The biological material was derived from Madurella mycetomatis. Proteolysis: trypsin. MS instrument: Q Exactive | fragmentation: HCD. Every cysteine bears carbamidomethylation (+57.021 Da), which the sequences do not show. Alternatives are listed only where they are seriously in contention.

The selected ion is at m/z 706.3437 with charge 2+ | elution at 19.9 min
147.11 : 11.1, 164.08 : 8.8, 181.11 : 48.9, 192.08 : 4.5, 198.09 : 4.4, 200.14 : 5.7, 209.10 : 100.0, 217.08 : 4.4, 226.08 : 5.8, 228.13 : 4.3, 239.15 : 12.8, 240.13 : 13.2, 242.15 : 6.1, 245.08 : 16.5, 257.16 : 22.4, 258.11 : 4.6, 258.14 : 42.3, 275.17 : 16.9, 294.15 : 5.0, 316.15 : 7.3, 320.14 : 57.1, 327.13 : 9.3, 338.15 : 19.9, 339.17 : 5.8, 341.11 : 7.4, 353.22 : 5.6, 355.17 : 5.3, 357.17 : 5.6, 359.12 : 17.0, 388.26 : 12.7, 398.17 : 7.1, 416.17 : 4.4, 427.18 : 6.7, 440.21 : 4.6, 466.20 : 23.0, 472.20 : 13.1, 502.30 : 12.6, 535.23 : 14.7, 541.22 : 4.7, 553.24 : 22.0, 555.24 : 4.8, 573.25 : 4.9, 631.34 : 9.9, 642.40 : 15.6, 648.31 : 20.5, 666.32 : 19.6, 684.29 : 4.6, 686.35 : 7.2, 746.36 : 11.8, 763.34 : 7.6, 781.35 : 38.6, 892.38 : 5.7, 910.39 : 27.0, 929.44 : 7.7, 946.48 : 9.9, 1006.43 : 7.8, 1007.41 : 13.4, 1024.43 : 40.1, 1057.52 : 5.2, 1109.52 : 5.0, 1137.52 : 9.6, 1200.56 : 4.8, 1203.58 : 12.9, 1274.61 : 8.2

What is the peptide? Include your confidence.
HAEQSIDENLQK
Match confidence: very high, 99%

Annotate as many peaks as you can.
{"y(1)": 147.11, "a(2)": 181.11, "NL-CO internal": 200.14, "b(2)": 209.10, "DE-CO internal": 217.08, "NL internal": 228.13, "LQ internal": 242.15, "DE internal": 245.08, "y(2)-H2O": 257.16, "EQ internal": 258.11, "y(2)-NH3": 258.14, "y(2)": 275.17, "SID internal": 316.15, "b(3)-H2O": 320.14, "b(3)": 338.15, "ENL-H2O internal": 339.17, "DEN-H2O internal": 341.11, "ENL internal": 357.17, "DEN internal": 359.12, "y(3)": 388.26, "AEQS internal": 416.17, "b(4)": 466.20, "IDEN internal": 472.20, "y(4)": 502.30, "b(5)-H2O": 535.23, "b(5)": 553.24, "y(5)": 631.34, "b(6)-H2O": 648.31, "b(6)": 666.32, "y(6)": 746.36, "b(7)-H2O": 763.34, "b(7)": 781.35, "b(8)-H2O": 892.38, "b(8)": 910.39, "y(8)-NH3": 929.44, "y(8)": 946.48, "b(9)-H2O": 1006.43, "b(9)-NH3": 1007.41, "b(9)": 1024.43, "y(9)-NH3": 1057.52, "a(10)": 1109.52, "b(10)": 1137.52, "y(10)": 1203.58, "y(11)": 1274.61}

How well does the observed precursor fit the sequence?
Using the theoretical m/z of 706.3442, one obtains an error of -0.8 ppm.

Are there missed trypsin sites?
Missed sites: 0.